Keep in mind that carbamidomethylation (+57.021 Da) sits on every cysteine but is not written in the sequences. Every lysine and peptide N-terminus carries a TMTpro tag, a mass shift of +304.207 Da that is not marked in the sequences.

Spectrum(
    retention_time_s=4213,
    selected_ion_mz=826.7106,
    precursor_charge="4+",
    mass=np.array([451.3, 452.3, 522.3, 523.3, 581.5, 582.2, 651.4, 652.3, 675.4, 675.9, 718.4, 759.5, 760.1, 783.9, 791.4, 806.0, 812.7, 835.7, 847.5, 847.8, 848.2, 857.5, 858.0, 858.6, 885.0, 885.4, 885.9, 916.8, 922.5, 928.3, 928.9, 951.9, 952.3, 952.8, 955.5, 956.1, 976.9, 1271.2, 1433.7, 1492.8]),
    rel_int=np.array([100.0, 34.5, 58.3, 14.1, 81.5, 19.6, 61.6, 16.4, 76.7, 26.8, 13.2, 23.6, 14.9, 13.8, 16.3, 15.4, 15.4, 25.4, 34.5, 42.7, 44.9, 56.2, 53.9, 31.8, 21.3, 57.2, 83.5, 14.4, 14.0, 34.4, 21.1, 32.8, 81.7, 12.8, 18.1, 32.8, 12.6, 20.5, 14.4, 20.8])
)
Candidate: RPSTSQTVSTPAPVPVIESTEAIEAK - 90%
Precursor error: -2.6 ppm; Explained intensity: 43%; Cleavages seen: 9 of 25; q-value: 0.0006; Protein match: Nucleoprotein TPR (TPR, P12270); Position in protein: 644-669; Species: Homo sapiens
What each peak is: y(1) at 451.3 | y(1) 13C at 452.3 | y(2) at 522.3 | y(2) 13C at 523.3 | b(8)^2 at 581.5 | y(3) at 651.4 | y(3) 13C at 652.3 | b(10)^2 at 675.4 | a(4) at 718.4 | b(12)^2 at 759.5 | y(5) at 835.7 | b(14)^2 at 857.5 | y(14)-18^2 at 885.0 | b(16)^2 at 955.5

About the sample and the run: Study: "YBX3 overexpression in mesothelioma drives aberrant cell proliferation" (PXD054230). Taxon: Homo sapiens. Experimental condition: material: cultured cells; mixed conditions: mesothelioma patient-derived cell lines 7T, 8T, 13T and healthy primary control cells. The proteins underwent trypsin digestion. Instrument used: Orbitrap Fusion Lumos. Fragmentation used: CID. Expect fragment mass errors of up to 0.5 m/z.